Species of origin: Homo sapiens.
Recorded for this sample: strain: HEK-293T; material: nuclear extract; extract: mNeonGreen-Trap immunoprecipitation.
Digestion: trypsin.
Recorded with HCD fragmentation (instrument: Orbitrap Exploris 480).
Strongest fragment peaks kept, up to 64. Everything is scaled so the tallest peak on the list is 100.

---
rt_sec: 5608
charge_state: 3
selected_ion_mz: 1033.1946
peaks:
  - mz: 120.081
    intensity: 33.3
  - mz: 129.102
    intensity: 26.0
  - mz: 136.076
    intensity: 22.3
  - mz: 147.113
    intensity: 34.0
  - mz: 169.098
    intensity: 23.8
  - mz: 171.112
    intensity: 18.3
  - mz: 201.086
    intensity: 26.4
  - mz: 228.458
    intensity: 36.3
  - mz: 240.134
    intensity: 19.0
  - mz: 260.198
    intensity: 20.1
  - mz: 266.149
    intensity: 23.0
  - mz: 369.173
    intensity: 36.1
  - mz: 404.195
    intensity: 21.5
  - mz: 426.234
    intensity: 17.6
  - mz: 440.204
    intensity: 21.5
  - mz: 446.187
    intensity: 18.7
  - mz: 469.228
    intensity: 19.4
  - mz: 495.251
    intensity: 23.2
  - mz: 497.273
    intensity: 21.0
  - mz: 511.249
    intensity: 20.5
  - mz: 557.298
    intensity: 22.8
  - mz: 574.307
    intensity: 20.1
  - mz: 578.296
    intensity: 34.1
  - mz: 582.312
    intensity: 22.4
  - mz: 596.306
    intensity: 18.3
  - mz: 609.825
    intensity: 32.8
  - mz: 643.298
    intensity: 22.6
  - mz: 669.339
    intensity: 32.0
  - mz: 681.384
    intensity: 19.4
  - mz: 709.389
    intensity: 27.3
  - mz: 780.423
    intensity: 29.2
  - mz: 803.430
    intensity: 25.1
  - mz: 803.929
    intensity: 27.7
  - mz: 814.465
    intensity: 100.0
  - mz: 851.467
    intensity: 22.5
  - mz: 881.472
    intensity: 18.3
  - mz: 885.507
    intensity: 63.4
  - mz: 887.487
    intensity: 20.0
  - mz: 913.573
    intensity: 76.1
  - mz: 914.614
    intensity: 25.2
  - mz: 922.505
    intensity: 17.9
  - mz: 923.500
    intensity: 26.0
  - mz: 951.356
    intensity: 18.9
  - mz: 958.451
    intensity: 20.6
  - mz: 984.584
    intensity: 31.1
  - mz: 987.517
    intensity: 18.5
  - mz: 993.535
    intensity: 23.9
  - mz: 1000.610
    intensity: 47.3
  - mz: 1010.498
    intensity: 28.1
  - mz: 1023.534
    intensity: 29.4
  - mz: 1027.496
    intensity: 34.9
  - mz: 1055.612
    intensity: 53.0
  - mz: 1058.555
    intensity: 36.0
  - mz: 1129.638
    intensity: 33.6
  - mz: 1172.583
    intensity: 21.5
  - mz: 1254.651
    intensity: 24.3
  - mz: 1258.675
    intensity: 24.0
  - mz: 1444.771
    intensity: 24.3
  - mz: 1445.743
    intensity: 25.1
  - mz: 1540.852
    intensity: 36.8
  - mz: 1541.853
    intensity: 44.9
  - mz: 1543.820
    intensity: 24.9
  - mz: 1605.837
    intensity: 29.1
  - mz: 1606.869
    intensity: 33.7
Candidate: ASSEAPEELIVEAEVVDAEESPSATVVVIK
Conf.: 0.90
Monoisotopic mass: 3096.5602 Da | Precursor error: +0.6 ppm | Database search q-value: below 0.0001 | Source protein: Protein MGARP (MGARP, Q8TDB4) | Protein positions: 105-134
Matched peaks:
- y1, 147.113
- y2, 260.198
- y9, 913.573
- y10, 1000.610
- y11, 1129.638
- y12, 1258.675
- y14, 1444.771
- y15, 1543.820
- b5, 446.187
- b10, 1027.496
- y1-H2O, 129.102